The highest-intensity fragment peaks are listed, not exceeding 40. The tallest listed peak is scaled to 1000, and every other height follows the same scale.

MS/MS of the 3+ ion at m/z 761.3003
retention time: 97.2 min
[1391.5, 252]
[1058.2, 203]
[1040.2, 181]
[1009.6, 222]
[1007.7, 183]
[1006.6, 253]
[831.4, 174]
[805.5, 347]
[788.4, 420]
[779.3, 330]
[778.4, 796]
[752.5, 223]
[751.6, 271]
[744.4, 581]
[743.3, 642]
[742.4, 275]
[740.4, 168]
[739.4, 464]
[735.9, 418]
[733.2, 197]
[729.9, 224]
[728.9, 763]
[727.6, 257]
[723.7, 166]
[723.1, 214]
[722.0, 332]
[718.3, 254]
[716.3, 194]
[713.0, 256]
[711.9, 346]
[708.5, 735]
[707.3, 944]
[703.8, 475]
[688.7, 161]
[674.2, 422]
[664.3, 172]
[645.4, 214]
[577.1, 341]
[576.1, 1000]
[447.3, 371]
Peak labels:
y4	447.3
b13-H3PO4^2+	703.8
y6	707.3
y13^2+	718.3
precursor-H3PO4^3+	728.9
b14-H3PO4^2+	739.4
y7	778.4
y7 iso1	779.3
b14^2+	788.4
y9	1006.6
y9 iso1	1007.7
y18^2+	1009.6
b18^2+	1040.2
y19^2+	1058.2
b12	1391.5
Possible sequences: {"S(ph)PESLSS(ph)PAMEDLAMEWGGK": 0.45, "S(ph)PES(ph)LSSPAMEDLAMEWGGK": 0.20, "S(ph)PESLS(ph)SPAMEDLAMEWGGK": 0.15, "SPES(ph)LSS(ph)PAMEDLAMEWGGK": 0.10}
Too few site-determining ions to place the modification firmly.
Source protein: Microtubule-associated protein 1A (Map1a, Q9QYR6)
Position in protein: 1310-1329
Measured neutral mass: 2280.879 Da

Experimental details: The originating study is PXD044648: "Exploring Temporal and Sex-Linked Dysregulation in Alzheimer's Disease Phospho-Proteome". Sample: Mus musculus. Recorded for this sample: material: hippocampus; time: 9 months of age; extract: TiO2-enriched phosphopeptides. Proteins were cut into peptides with trypsin. For these measurements the instrument was LTQ Orbitrap Elite and fragmentation was done by CID. MS2 resolution: low (0.5 m/z tolerance).